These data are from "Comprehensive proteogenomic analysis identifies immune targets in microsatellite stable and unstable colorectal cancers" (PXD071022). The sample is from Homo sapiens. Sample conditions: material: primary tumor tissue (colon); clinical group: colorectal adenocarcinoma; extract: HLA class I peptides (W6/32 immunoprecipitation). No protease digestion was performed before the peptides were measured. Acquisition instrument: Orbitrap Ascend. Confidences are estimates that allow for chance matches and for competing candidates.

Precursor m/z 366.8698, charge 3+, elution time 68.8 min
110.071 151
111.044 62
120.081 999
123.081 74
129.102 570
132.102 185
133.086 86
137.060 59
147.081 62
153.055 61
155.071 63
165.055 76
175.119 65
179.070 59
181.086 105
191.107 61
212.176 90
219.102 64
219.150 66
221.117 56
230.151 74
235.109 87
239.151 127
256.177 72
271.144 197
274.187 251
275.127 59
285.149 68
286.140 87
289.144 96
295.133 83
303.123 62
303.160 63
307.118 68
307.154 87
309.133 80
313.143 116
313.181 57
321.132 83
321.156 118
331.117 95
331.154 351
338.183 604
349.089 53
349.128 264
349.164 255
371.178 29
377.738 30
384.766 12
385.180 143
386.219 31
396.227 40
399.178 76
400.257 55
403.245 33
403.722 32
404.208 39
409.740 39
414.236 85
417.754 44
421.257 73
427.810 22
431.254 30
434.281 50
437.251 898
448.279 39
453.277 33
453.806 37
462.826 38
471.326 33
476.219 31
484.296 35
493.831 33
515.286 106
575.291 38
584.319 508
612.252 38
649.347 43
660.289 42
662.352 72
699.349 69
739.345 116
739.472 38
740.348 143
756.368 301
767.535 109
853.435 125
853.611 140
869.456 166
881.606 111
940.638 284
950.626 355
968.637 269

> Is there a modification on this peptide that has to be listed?
No, none.

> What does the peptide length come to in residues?
Length: 9 residues.

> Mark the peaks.
338.183 -> y2 +RY, 437.251 -> y3 +V, 584.319 -> y4 +F, 699.349 -> y5 +D, 756.368 -> y6 +G, 869.456 -> y7 +L, 230.151 -> b2 +TK, 400.257 -> b4 +LG, 515.286 -> b5 +D, 662.352 -> b6 +F, 321.156 -> y2-NH3, 739.345 -> y6-NH3, 286.140 -> int. LGD, 403.245 -> int. FVR, 414.236 -> int. KLGD, 120.081 -> immonium F

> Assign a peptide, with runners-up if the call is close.
TKLGDFVRY (very high)

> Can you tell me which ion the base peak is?
m/z 120.081 represents immonium F, namely the immonium ion of phenylalanine.

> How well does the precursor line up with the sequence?
Computed m/z 366.8696, giving +0.6 ppm error.

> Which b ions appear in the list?
b2, b4, b5 and b6.